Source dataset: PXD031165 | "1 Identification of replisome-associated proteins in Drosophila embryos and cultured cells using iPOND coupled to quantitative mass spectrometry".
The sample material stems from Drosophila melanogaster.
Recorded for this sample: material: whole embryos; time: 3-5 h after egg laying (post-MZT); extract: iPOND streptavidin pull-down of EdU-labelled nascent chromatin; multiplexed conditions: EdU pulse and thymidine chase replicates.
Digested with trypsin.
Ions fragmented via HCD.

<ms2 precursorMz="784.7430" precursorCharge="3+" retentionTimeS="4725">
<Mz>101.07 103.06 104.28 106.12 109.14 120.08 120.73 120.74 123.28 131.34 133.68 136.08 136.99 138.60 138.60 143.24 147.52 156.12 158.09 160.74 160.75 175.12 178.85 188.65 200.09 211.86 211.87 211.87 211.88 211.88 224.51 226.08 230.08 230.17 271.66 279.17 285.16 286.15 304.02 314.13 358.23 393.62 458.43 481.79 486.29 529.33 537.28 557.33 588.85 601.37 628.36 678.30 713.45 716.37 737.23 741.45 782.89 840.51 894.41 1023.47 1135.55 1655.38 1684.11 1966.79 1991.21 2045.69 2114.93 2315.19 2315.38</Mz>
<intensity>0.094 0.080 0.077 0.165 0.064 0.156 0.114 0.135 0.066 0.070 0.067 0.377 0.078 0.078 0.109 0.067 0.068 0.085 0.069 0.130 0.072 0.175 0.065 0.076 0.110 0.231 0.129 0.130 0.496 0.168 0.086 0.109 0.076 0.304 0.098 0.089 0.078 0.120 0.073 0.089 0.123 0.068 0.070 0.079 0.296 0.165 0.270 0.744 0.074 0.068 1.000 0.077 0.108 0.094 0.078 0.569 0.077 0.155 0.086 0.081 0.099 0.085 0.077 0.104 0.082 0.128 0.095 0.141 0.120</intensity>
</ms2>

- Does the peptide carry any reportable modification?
  Yes, it has a TMT 6/10/11-plex tag on the N-terminus.

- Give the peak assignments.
  175.12: y1, 537.28: y4, 894.41: y7, 1135.55: y9, 358.23: b2, 486.29: b3, 557.33: b4, 628.36: b5, 741.45: b6, 840.51: b7, 158.09: y1-NH3, 286.15: y2-NH3, 529.33: a4, 713.45: a6, 101.07: immonium Q, 120.08: immonium F, 136.08: immonium Y, 230.17: cleaved tag

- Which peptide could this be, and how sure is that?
  [TMT6plex]-GAQAAIVVYDIQNQDSFQR
Chance of being right: 99%

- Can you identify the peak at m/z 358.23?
  mz=358.23; ion=b2; description=the first 2 residues (GA), charge 1+